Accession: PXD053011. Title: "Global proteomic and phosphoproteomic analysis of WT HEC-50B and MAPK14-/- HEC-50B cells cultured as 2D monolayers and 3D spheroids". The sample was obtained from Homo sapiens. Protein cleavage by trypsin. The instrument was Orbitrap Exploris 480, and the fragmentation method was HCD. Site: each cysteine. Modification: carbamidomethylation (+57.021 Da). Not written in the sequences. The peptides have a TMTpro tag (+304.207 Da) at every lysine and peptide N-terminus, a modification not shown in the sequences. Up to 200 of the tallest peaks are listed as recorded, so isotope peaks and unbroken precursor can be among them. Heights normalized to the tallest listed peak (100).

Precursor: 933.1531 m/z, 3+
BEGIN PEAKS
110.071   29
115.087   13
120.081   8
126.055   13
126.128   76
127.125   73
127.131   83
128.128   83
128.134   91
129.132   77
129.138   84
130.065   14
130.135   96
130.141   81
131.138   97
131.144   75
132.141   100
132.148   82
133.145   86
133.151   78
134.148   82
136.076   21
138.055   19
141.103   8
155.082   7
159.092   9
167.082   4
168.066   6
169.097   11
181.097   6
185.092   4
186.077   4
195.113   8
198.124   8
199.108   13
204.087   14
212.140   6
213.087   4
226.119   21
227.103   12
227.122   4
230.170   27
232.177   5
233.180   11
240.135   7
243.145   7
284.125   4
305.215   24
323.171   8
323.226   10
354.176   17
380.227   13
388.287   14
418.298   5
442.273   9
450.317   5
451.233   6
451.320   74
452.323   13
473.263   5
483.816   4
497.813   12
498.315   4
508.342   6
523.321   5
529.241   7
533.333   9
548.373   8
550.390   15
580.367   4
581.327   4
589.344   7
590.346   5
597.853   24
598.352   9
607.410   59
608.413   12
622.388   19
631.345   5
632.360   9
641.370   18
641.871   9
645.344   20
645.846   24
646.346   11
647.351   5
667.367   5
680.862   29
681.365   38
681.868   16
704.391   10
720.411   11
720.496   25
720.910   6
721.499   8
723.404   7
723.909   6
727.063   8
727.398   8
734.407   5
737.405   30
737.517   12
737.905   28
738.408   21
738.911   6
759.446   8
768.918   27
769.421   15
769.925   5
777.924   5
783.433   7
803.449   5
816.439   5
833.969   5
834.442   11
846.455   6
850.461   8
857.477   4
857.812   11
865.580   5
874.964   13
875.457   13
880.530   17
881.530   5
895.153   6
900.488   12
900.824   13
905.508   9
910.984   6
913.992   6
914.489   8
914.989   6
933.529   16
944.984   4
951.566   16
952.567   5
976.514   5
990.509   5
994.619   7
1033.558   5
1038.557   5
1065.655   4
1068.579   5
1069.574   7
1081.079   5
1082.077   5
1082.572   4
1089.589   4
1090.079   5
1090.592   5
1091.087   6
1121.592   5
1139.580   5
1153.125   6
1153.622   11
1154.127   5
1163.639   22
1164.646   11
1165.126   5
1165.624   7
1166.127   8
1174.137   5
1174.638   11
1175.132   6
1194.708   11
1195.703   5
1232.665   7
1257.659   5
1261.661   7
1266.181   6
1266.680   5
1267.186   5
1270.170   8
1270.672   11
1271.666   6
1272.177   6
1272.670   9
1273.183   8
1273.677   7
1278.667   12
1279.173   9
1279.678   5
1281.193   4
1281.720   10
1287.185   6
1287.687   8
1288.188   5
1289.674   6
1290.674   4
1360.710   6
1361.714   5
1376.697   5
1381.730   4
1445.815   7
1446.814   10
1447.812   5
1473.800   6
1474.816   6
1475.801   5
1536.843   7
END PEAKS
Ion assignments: 451.320 = y1 | 550.390 = y2 | 607.410 = y3 | 720.496 = y4 | 880.530 = y5 | 951.566 = y6 | 1163.639 = y8 | 737.517 = b1 | 865.580 = b2 | 994.619 = b3 | 497.813 = b3 2+ | 1065.655 = b4 | 533.333 = b4 2+ | 1194.708 = b5 | 597.853 = b5 2+ | 1281.720 = b6 | 641.370 = b6 2+ | 734.407 = b7 2+ | 1232.665 = y9-H3PO4 | 589.344 = b5-NH3 2+ | 632.360 = b6-H2O 2+ | 1536.843 = b8-H3PO4 | 768.918 = b8-H3PO4 2+ | 874.964 = b10-H3PO4 2+ | 900.488 = precursor-H3PO4 3+ | 284.125 = int(PDA) | 159.092 = W immonium | 305.215 = intact tag | 126.128 = reporter ion | 127.125 = reporter ion | 127.131 = reporter ion | 128.128 = reporter ion | 128.134 = reporter ion | 129.132 = reporter ion | 129.138 = reporter ion | 130.135 = reporter ion | 130.141 = reporter ion | 131.138 = reporter ion | 131.144 = reporter ion | 132.141 = reporter ion | 132.148 = reporter ion | 133.145 = reporter ion | 133.151 = reporter ion | 134.148 = reporter ion | 452.323 = y1 isotope | 498.315 = b3 2+ isotope | 598.352 = b5 2+ isotope | 608.413 = y3 isotope | 641.871 = b6 2+ isotope | 721.499 = y4 isotope | 769.421 = b8-H3PO4 2+ isotope | 769.925 = b8-H3PO4 2+ 2nd isotope | 881.530 = y5 isotope | 900.824 = precursor-H3PO4 3+ isotope | 952.567 = y6 isotope | 1164.646 = y8 isotope | 1195.703 = b5 isotope
Suggested sequence: KQEAESWS[+79.9663]PDACLGVK
Estimated confidence: very high
Modifications: phosphorylation on S8; Chemical formula: C101[13C]21H197N24[15N]6O39PS; Calculated monoisotopic mass: 2796.4339 Da; Intensity explained: 60%; Species: Homo sapiens